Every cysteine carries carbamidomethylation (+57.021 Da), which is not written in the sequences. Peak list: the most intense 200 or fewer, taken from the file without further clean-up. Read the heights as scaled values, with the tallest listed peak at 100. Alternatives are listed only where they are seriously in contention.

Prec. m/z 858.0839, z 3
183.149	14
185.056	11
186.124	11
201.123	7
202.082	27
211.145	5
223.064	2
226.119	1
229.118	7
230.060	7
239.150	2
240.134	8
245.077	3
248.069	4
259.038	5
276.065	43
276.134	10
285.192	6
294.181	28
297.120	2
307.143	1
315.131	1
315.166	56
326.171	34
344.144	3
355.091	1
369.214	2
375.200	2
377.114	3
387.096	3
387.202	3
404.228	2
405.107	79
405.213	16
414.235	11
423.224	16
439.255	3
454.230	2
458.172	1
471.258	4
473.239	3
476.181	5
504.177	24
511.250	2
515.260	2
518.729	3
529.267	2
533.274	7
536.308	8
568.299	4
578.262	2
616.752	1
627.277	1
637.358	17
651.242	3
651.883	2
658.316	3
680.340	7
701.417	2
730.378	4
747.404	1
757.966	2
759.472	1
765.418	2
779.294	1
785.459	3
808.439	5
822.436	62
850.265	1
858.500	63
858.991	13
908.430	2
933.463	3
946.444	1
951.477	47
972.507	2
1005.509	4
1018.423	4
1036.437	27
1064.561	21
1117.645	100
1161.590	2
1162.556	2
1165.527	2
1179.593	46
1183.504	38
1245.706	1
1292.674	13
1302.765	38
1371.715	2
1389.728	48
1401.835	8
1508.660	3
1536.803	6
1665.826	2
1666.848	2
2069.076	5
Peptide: CDEVFQKEFPLDLEGQTIEFK
Confidence: almost certain
Close rivals: none
Modifications: only the fixed ones | Elemental formula: C116H174N26O38S | Precursor mass error: +3.7 ppm | Backbone bonds with an ion: 18 of 20 | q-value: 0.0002 | Protein: Uncharacterized protein (NVIE_013430, A0A060HJX4) | Order taken from the database: C1-D2, F20-K21
Marked peaks: int(PL-CO) = 183.149 | int(EV-CO) = 201.123 | int(PL) = 211.145 | int(EV) = 229.118 | int(DE) = 245.077 | a(2) = 248.069 | b(2) = 276.065 | int(FQ) = 276.134 | y(2) = 294.181 | int(EGQ-H2O) = 297.120 | int(EGQ) = 315.131 | int(PLD) = 326.171 | int(DEV) = 344.144 | int(VFQ) = 375.200 | a(3) = 377.114 | b(3)-H2O = 387.096 | int(FQK) = 404.228 | b(3) = 405.107 | y(3)-H2O = 405.213 | y(3) = 423.224 | int(PLDL) = 439.255 | int(FPLD) = 473.239 | a(4) = 476.181 | b(4) = 504.177 | b(8)++ = 518.729 | int(FQKE) = 533.274 | y(4) = 536.308 | int(PLDLE) = 568.299 | y(5) = 637.358 | b(5) = 651.242 | y(6)-H2O = 747.404 | y(6) = 765.418 | b(6) = 779.294 | y(7) = 822.436 | y(8)-H2O = 933.463 | y(8) = 951.477 | b(8)-H2O = 1018.423 | b(8) = 1036.437 | y(9) = 1064.561 | y(10)-H2O = 1161.590 | y(10)-NH3 = 1162.556 | y(10) = 1179.593 | b(9) = 1183.504 | y(11) = 1292.674 | y(12)-H2O = 1371.715 | y(12) = 1389.728 | b(12) = 1508.660 | y(13) = 1536.803 | y(14) = 1665.826 | y(17) = 2069.076

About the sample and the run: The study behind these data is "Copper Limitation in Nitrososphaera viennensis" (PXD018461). Material from Nitrososphaera viennensis EN76 was analysed. Sample details: strain: EN76; material: cells; treatment: copper limitation (TETA chelator); time: 13 days; extract: TRIzol protein extract. Digestion: trypsin. Spectra from Q Exactive Plus. Where isotope peaks gave a fragment's charge, it was converted to its singly charged m/z.